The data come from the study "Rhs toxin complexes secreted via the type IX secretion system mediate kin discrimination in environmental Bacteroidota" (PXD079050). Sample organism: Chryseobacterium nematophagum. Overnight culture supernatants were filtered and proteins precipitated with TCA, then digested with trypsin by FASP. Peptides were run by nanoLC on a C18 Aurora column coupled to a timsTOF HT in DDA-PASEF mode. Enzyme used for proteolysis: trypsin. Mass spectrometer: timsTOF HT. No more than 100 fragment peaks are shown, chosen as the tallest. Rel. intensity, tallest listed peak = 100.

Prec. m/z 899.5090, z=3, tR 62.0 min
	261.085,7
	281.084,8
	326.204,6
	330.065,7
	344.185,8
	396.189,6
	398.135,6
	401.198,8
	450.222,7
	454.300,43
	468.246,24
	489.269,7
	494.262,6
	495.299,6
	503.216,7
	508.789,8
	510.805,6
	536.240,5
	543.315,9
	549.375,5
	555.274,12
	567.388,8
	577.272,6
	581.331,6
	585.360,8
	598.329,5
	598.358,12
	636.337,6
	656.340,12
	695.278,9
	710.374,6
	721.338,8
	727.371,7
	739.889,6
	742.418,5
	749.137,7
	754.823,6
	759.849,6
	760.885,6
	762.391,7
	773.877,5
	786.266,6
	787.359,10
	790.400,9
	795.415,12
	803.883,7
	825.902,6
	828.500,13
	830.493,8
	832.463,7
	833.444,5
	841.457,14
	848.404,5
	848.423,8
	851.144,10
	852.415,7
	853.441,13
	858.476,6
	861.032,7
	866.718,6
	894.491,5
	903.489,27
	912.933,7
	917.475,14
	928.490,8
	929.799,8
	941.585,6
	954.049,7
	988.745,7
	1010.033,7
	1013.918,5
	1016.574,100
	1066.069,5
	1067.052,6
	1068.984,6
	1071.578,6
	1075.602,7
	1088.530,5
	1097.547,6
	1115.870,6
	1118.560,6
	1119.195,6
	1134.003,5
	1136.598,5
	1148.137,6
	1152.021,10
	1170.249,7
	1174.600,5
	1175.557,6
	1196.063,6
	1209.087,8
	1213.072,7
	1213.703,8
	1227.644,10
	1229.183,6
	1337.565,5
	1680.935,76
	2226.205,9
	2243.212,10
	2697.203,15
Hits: {"ASFLKENIIPLQESGQLNFLPLPK": "90%"}
Molecular formula: C126H202N30O35; Monoisotopic mass: 2695.4949 Da; Precursor error: +3.8 ppm; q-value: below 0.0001; Species: Chryseobacterium nematophagum; Measured neutral mass: 2695.505 Da
Ion assignments: 454.300 -> y4 | 567.388 -> y5 | 828.500 -> y7 | 941.585 -> y8 | 1213.703 -> y11 | 1680.935 -> y15 | 954.049 -> y17(2+) | 1075.602 -> y19(2+) | 790.400 -> b7 | 903.489 -> b8 | 1016.574 -> b9 | 508.789 -> b9(2+) | 742.418 -> b13(2+) | 2243.212 -> b20 | 832.463 -> y15-NH3(2+) | 2226.205 -> b20-NH3 | 468.246 -> internal-PLQE | 555.274 -> internal-PLQES